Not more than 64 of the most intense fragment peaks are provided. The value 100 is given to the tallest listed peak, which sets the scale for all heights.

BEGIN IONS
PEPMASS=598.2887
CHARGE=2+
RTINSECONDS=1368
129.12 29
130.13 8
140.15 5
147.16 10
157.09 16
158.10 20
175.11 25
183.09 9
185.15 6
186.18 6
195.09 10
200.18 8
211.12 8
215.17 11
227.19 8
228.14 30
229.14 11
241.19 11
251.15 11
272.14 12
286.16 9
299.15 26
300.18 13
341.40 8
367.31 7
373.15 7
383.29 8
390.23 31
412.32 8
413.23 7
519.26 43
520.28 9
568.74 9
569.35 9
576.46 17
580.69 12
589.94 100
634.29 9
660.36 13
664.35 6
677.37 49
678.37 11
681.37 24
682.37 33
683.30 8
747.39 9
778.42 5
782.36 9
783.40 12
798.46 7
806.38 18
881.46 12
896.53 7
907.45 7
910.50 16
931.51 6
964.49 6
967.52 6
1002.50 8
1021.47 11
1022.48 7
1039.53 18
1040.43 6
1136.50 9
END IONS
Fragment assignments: {"b5": 677.37, "y5": 519.26, "y4": 390.23, "a1": 129.12, "y1": 175.11, "y1-NH3": 158.10, "y9": 1039.53, "b6": 806.38, "y8": 910.50, "y1-H2O": 157.09, "b5-NH3": 660.36, "y3-NH3": 272.14, "b9": 1021.47, "y2-NH3": 215.17, "b5+i": 678.37, "y7": 747.39, "b2": 286.16, "y6": 634.29, "b7": 907.45, "y4-NH3": 373.15, "y9+i": 1040.43, "b8": 964.49, "a6": 778.42}
Best candidate: REYLDETGGR
Confidence: 0.99
Other candidates: none found
Molecular formula: C49H78N16O19
Calculated mass: 1194.5629 Da
Precursor mass error: -0.1 ppm
From protein: Uncharacterized oxidoreductase MSMEG_1603/MSMEI_1564 (MSMEG_1603, A0QSU4)
Position in protein: 250-259
Taxon: Mycolicibacterium smegmatis
Neutral mass: 1194.563 Da

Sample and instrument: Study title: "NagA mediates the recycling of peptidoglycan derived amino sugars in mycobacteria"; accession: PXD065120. Source organism: Mycolicibacterium smegmatis. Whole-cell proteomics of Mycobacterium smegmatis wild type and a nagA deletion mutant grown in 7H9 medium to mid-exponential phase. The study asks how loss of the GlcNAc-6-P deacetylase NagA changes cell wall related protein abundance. Recorded for this sample: material: whole cells; medium: Middlebrook 7H9; time: mid-exponential phase (OD600 0.8); genotype: nagA deletion mutant. Enzyme used for proteolysis: trypsin. Instrument used: Orbitrap Fusion. Fragment tolerance: 0.5 m/z.